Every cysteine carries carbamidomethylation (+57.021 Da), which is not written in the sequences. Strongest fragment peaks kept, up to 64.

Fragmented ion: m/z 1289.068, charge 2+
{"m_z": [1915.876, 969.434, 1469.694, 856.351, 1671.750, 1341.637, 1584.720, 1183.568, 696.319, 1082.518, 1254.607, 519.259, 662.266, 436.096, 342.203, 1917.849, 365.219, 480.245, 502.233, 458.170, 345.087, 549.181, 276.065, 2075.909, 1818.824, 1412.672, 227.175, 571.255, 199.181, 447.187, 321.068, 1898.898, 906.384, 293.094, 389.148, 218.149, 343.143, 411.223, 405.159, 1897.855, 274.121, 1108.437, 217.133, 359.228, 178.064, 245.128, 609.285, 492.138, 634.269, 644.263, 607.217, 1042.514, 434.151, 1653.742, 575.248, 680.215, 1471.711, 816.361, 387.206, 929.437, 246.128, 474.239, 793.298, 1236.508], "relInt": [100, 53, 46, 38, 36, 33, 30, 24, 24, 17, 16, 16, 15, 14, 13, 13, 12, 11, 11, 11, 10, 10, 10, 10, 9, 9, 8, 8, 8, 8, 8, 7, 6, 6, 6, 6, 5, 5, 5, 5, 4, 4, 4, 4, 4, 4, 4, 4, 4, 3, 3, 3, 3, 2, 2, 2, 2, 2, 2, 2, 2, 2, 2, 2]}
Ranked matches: {"LLDCCPFSDGASATILCSEDFAK": "99%"}
Mods: only the fixed ones | Intensity explained: 85% | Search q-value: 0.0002 | Organism: Nitrososphaera viennensis | Neutral mass: 2576.121 Da | Residues whose order the peaks leave open: A22-K23
Assigned peaks: 199.181: a2 | 217.133: internal PF-CO | 218.149: y2 | 227.175: b2 | 245.128: internal PF | 246.128: internal LC-CO | 274.121: internal LC | 276.065: internal DC | 321.068: internal CC | 342.203: b3 | 365.219: y3 | 387.206: internal ILC | 389.148: internal LDC | 405.159: internal CPF | 436.096: internal DCC | 447.187: internal PFSD | 474.239: a4 | 480.245: y4 | 492.138: internal CSED | 502.233: b4 | 549.181: internal LDCC | 575.248: internal PFSDGA | 609.285: y5 | 634.269: a5 | 662.266: b5 | 696.319: y6 | 856.351: y7 | 906.384: b7 | 969.434: y8 | 1082.518: y9 | 1108.437: b9 | 1183.568: y10 | 1236.508: b11 | 1254.607: y11 | 1341.637: y12 | 1412.672: y13 | 1469.694: y14 | 1584.720: y15 | 1653.742: y16-H2O | 1671.750: y16 | 1818.824: y17 | 1897.855: y18-H2O | 1915.876: y18 | 2075.909: y19

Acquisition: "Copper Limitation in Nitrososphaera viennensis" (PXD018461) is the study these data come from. The sample was obtained from Nitrososphaera viennensis EN76. The sample: strain: EN76; material: cells; treatment: copper limitation (TETA chelator); time: 13 days; extract: TRIzol protein extract. The enzyme used for digestion was trypsin. Note that the instrument was Q Exactive Plus. Peaks come from MaxQuant's processed lists, in which most multiply charged fragments are given as 1+.